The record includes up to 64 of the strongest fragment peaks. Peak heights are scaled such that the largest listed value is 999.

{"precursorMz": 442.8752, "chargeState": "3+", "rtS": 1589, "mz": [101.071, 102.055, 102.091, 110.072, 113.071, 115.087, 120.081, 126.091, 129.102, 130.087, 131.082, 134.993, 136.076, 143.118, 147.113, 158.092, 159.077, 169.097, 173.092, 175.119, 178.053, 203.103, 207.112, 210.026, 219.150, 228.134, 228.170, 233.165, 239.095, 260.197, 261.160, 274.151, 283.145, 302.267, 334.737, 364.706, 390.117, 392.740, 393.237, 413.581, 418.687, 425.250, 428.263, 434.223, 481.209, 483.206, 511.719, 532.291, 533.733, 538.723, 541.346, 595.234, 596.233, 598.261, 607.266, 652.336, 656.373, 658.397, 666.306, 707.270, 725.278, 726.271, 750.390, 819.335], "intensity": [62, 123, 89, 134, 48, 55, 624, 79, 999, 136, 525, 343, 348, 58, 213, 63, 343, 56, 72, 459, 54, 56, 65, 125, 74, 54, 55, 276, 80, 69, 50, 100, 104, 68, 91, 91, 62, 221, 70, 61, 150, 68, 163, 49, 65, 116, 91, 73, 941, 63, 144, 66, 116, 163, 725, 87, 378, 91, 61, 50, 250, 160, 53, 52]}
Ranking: {"IFTEC(pam)DESRR": 0.75, "something else": 0.25}
Peak assignments: 175.119 (y1); 274.151 (y4++); 418.687 (y6++); 483.206 (y7++); 533.733 (y8++); 607.266 (y9++); 261.160 (b2); 158.092 (y1-NH3); 819.335 (y6-NH3); 598.261 (y9-H2O++); 233.165 (a2); 102.055 (immonium E); 120.081 (immonium F)

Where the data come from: This one is from Ectocarpus siliculosus. Recorded for this sample: strain: Ec32; material: histones from isolated nuclei; extract: acid-extracted histones, SDS-PAGE gel band, protease digest. Enzyme: trypsin. Tandem mass spectra were obtained on Q Exactive HF-X by means of HCD fragmentation.